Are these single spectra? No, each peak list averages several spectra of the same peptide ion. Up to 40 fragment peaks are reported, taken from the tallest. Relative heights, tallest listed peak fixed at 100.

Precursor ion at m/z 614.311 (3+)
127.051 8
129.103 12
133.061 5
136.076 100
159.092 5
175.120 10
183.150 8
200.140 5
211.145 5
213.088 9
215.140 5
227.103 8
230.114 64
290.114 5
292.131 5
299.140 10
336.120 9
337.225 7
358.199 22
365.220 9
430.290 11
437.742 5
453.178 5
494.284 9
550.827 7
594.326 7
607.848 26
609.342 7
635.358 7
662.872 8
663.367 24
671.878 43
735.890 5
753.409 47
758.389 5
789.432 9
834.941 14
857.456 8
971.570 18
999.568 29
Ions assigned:
175.120 → y1
430.290 → y3
437.742 → y7^2
494.284 → y8^2
550.827 → y9^2
607.848 → y10^2
671.878 → y11^2
753.409 → y12^2
834.941 → y13^2
336.120 → b3
758.389 → y6-NH3
857.456 → y7-NH3
662.872 → y11-H2O^2
663.367 → y11-NH3^2
292.131 → int YQ
136.076 → immonium Y
Candidate: GDYYQNLIVETDRVR
Estimated confidence: near certain
Modifications: none
Theoretical neutral mass: 1839.9115 Da
Share of listed intensity explained: 55%
Cleavages seen: 9 of 14

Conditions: The sample was prepared from Escherichia coli. The method of fragmentation was HCD.